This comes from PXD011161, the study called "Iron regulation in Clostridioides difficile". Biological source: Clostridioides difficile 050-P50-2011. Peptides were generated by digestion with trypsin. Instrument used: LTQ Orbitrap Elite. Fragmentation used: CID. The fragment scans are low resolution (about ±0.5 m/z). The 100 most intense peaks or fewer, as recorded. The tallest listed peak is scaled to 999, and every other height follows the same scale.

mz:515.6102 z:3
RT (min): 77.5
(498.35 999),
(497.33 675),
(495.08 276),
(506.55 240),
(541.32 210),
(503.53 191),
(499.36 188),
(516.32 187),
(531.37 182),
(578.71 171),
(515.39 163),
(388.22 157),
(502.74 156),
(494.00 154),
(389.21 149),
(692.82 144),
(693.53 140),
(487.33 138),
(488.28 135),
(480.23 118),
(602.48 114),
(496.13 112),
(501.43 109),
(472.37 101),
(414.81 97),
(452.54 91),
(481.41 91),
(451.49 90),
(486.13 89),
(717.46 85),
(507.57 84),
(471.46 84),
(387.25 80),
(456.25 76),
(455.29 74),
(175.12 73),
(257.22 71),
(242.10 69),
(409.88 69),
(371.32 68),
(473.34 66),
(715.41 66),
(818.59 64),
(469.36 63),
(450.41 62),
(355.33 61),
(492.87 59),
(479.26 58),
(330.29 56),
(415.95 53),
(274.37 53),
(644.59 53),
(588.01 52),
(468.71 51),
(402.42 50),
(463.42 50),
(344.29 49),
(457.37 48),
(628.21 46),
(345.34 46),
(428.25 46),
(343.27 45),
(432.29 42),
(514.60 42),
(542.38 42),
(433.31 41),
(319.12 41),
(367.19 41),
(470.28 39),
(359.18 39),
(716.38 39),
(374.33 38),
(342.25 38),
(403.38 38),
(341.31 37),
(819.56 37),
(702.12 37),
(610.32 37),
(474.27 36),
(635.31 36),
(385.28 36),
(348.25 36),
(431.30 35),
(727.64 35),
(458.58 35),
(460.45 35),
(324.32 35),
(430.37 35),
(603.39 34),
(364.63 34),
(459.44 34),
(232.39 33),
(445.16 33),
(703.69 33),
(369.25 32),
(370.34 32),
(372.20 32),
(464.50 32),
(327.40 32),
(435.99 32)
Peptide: AADIGISVDTAVDVAK 0.98
Calculated mass: 1543.8094 Da
Error: -0.4 ppm
Backbone bonds with an ion: 6 of 15
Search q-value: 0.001
Measured neutral mass: 1543.809 Da
Peaks accounted for:
- 371.32: b4
- 428.25: b5
- 432.29: y4
- 472.37: b10^2+
- 502.74: y10^2+
- 531.37: y5
- 541.32: b6
- 542.38: b6 M+1
- 602.48: y6
- 603.39: y6 M+1